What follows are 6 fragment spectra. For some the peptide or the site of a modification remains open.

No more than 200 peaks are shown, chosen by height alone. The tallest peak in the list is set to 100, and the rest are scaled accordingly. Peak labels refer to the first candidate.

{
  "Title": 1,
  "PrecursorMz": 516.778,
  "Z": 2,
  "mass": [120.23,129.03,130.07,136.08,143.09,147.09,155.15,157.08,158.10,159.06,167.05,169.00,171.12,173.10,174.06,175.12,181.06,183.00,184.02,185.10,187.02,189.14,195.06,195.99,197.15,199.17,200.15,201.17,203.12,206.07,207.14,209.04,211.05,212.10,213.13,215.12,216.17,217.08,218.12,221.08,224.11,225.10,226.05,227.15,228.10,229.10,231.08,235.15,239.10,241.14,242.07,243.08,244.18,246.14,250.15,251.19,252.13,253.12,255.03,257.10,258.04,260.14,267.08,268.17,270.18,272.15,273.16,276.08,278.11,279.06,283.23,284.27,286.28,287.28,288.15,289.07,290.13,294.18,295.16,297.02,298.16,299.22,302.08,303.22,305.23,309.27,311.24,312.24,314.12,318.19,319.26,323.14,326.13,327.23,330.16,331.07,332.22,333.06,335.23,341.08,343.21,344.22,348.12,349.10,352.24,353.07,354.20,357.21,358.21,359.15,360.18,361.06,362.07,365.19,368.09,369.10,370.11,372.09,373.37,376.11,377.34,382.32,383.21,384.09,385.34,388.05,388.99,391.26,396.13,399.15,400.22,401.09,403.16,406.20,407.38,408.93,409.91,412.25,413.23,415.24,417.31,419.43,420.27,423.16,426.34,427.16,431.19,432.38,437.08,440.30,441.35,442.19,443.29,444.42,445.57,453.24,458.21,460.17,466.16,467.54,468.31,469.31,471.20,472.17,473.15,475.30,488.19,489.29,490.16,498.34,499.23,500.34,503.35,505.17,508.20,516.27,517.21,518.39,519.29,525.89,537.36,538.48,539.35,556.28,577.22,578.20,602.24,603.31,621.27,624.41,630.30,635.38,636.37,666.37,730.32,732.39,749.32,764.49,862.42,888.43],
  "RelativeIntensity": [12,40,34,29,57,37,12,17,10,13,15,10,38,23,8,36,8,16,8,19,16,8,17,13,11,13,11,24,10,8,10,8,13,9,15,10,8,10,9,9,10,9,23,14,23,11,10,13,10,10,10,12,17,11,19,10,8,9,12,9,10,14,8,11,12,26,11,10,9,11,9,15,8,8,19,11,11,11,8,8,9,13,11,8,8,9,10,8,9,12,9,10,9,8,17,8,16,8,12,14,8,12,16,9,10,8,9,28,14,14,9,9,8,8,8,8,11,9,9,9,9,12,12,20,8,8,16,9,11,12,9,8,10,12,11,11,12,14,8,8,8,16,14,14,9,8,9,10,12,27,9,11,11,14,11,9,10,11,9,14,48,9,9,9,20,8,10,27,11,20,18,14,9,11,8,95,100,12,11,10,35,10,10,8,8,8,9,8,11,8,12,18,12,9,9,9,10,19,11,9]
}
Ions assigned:
- 147.09: y1
- 260.14: y2
- 357.21: y3
- 635.38: y5
- 749.32: y6
- 862.42: y7
- 171.12: b2
- 284.27: b3
- 129.03: y1-H2O
- 440.30: y4-H3PO4
- 537.36: y5-H3PO4
- 764.49: y7-H3PO4
- 143.09: a2
- 441.35: y4-H3PO4 13C
- 538.48: y5-H3PO4 13C
Best candidate: AVLNPT[Phospho]PIK [0.99]
Modified residues: phosphorylation on T6; Protein match: Rho-related GTP-binding protein RhoG (Rhog, P84096)

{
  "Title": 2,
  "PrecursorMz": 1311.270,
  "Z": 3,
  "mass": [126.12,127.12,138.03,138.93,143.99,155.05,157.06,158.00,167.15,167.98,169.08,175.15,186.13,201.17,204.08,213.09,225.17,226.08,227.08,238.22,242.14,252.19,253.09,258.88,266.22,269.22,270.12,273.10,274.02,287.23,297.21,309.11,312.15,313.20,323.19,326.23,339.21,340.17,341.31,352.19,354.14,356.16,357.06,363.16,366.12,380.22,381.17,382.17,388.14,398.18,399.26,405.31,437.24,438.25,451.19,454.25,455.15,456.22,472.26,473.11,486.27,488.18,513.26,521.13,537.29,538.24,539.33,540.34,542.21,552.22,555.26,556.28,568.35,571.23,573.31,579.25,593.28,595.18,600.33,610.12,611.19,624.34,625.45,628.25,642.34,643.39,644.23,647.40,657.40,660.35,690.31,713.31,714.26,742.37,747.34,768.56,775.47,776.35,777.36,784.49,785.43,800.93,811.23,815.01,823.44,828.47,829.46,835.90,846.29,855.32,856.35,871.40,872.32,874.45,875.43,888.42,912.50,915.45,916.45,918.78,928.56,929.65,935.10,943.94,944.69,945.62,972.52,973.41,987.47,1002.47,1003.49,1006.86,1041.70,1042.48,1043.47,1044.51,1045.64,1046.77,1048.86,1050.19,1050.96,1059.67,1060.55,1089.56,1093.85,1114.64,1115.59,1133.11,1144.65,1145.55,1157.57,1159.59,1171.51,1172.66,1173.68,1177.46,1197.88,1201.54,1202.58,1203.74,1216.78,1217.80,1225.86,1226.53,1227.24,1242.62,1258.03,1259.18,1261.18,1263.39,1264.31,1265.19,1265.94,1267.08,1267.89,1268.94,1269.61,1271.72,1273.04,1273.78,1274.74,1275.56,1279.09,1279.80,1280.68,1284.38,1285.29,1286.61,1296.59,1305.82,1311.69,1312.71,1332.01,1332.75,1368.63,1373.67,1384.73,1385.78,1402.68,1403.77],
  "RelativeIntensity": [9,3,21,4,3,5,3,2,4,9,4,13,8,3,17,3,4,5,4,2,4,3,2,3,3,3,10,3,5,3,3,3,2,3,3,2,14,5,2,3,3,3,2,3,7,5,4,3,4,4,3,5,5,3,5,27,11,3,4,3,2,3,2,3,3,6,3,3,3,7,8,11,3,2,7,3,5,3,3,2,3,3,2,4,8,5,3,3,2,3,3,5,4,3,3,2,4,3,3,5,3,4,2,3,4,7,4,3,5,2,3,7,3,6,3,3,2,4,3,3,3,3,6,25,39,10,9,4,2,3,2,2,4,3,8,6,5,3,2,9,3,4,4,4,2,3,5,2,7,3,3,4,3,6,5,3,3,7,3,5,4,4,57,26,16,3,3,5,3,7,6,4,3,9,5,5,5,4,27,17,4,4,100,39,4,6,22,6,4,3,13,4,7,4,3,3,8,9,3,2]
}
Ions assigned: nothing assigned
Best candidate: no reliable match

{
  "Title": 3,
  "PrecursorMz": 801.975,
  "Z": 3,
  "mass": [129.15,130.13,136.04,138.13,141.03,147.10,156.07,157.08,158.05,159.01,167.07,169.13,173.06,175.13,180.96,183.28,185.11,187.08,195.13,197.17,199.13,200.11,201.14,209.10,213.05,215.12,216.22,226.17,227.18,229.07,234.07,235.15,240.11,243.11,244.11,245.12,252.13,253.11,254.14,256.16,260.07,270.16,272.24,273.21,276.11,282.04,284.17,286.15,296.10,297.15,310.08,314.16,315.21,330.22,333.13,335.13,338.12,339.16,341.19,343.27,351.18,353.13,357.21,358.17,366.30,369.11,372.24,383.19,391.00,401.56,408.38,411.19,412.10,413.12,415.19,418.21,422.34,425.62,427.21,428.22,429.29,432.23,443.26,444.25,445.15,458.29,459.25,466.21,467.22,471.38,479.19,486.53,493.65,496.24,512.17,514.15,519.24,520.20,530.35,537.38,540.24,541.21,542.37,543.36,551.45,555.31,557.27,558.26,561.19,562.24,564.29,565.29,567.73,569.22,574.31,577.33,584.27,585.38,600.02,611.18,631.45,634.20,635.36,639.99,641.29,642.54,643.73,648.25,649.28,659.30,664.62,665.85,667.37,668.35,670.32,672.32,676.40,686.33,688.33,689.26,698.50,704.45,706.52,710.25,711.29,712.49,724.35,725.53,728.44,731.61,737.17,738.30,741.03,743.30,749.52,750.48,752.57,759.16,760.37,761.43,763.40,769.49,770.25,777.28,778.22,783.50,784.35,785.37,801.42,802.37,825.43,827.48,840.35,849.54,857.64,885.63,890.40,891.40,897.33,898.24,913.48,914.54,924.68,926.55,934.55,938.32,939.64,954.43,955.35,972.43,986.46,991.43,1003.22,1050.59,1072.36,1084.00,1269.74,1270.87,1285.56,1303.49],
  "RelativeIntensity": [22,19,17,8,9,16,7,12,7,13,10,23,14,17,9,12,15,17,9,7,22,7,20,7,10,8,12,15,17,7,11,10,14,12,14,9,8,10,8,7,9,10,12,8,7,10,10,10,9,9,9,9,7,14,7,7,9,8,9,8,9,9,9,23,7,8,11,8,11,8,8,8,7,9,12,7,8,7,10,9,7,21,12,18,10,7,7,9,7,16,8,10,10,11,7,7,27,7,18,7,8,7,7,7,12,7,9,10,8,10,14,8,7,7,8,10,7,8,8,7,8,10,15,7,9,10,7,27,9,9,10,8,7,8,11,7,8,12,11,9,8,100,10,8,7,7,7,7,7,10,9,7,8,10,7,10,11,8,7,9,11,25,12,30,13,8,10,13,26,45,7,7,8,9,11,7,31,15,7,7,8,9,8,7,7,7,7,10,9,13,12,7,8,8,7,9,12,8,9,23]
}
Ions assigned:
- 175.13: y1
- 335.13: y3
- 432.23: y4
- 519.24: y5
- 648.25: y6
- 777.28: y7
- 890.40: y8
- 286.15: b2
- 415.19: b3
- 659.30: b5
- 157.08: y1-H2O
- 215.12: y2-NH3
- 512.17: b4-H2O
- 641.29: b5-H2O
- 1303.49: b11-H3PO4
- 769.49: prec-H3PO4^3
- 520.20: y5 13C
- 649.28: y6 13C
- 778.22: y7 13C
- 891.40: y8 13C
Best candidate: EREDES[Phospho]EDESDILEESPCGR [0.85] or EREDESEDES[Phospho]DILEESPCGR [0.10]
These differ only in where the modification sits.
Modified residues: phosphorylation on S6; Protein match: Nuclear receptor-binding protein 2 (Nrbp2, Q91V36)

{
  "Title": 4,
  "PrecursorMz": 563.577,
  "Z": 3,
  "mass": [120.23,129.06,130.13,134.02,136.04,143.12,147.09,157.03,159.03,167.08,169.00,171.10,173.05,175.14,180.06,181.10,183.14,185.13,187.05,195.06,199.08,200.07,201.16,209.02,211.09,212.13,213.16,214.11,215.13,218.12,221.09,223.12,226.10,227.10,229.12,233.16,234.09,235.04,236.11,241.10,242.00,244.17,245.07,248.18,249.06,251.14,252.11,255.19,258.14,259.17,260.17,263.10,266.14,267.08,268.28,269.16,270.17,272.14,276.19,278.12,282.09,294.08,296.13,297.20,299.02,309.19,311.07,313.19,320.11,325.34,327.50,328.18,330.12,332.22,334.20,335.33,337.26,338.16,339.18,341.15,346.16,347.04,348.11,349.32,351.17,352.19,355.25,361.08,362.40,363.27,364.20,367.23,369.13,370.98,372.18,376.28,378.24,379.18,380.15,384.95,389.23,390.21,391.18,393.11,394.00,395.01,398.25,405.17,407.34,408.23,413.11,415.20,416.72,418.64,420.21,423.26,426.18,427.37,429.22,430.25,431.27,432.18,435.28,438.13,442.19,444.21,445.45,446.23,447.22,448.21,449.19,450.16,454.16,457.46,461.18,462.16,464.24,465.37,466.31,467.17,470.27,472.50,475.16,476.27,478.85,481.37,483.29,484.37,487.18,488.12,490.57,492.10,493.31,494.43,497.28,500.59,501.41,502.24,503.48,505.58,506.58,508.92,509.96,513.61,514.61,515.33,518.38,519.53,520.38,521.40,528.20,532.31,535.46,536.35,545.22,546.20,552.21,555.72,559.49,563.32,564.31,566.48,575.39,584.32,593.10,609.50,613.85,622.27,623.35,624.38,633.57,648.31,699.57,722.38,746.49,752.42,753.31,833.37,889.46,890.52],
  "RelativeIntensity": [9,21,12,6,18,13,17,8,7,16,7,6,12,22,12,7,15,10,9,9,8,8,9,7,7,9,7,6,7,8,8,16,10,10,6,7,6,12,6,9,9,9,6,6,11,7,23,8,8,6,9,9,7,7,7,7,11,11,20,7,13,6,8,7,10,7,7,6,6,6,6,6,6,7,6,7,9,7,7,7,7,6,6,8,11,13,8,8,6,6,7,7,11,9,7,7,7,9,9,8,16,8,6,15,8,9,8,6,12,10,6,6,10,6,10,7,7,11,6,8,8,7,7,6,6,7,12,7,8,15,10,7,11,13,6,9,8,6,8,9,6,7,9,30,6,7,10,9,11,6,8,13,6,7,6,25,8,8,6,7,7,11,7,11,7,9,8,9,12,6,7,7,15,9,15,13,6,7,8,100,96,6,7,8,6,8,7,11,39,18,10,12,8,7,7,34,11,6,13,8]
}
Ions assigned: nothing assigned
Best candidate: unidentified

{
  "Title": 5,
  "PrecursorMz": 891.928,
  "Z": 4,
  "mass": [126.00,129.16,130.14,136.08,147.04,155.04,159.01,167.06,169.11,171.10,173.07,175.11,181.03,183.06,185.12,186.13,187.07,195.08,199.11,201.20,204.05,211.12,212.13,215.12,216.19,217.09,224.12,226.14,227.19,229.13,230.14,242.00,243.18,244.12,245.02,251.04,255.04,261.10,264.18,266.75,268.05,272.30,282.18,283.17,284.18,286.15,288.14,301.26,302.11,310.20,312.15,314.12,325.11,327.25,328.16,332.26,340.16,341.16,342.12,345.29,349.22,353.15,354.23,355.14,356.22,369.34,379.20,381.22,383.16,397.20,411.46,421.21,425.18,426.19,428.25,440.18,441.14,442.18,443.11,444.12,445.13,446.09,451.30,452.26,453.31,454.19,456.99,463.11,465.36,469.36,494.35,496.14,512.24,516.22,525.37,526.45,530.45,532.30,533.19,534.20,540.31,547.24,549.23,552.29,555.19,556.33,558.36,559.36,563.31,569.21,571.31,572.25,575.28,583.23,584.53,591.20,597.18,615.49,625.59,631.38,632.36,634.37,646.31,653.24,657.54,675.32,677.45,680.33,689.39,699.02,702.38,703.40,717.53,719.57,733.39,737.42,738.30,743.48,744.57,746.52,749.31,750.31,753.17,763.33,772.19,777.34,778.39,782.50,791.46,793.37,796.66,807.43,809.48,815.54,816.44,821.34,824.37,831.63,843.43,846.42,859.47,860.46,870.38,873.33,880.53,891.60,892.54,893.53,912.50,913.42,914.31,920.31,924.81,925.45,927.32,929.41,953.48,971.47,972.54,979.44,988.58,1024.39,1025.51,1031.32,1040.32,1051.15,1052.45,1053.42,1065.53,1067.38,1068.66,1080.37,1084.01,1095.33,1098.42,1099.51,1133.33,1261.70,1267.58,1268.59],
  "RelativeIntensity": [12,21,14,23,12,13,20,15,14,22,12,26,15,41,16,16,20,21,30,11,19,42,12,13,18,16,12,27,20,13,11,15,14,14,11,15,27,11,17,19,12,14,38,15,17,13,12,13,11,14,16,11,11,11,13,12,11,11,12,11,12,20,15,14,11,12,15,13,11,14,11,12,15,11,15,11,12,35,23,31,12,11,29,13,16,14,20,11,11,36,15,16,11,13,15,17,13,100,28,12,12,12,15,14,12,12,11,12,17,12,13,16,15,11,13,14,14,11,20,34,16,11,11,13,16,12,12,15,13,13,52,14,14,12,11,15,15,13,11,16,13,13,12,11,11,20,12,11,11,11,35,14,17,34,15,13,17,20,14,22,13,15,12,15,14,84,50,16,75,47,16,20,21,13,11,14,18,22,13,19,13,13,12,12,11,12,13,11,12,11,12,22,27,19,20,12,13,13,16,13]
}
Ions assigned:
- 175.11: y1
- 532.30: y4
- 631.38: y5
- 702.38: y6
- 815.54: y7
- 912.50: y8
- 796.66: y15^2
- 216.19: b2
- 469.36: b4
- 824.37: b7
- 953.48: b8
- 1024.39: b9
- 1267.58: b12
- 199.11: b2-NH3
- 136.08: Y immonium
- 533.19: y4 13C
- 632.36: y5 13C
- 703.40: y6 13C
- 816.44: y7 13C
- 913.42: y8 13C
- 1268.59: b12 13C
Best candidate: SQPRPEEEAAGDELSLS[Phospho]PPPEGLGEPLAVPYPR [0.65] or SQPRPEEEAAGDELS[Phospho]LSPPPEGLGEPLAVPYPR [0.35]
These differ only in where the modification sits.
Protein match: Peripheral-type benzodiazepine receptor-associated protein 1 (Tspoap1, Q7TNF8)

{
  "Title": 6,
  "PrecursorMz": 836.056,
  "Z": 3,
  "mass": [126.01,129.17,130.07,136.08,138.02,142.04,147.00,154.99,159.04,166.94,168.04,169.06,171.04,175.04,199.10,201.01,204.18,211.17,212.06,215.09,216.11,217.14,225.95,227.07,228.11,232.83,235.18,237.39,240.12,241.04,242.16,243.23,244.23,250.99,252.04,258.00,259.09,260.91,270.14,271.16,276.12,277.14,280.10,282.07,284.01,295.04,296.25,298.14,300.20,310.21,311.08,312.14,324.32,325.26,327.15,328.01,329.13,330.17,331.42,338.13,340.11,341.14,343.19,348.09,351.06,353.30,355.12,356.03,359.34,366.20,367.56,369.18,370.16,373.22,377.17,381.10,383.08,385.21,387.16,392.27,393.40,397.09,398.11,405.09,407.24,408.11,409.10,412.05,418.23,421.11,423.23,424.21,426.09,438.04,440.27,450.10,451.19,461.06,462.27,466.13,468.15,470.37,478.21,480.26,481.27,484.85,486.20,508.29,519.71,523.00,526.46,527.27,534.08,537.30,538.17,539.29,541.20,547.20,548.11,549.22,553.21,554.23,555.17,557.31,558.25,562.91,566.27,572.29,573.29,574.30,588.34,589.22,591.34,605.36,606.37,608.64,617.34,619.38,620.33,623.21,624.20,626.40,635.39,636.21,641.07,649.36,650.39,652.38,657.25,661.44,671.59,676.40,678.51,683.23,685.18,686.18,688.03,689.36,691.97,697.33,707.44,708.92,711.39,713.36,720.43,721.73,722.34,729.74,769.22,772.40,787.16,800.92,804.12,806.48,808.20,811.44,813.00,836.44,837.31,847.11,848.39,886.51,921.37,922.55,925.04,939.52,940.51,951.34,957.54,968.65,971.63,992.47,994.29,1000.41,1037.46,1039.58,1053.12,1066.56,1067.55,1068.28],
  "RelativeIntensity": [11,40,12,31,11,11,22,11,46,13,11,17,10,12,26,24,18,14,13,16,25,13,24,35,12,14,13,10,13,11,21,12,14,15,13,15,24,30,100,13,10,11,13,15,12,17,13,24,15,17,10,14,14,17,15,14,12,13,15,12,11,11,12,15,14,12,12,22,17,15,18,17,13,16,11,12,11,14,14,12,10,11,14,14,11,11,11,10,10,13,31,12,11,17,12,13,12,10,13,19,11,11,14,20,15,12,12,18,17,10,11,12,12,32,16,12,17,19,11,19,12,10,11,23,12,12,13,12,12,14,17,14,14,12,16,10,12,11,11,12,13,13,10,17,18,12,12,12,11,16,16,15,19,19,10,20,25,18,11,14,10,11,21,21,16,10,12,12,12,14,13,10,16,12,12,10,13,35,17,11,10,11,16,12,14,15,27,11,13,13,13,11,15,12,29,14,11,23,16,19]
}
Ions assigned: nothing assigned
Best candidate: unassigned

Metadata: Sample origin: Mus musculus. Acquisition instrument: Orbitrap Fusion Lumos. Fragments were measured at unit resolution, so match them within 0.5 m/z.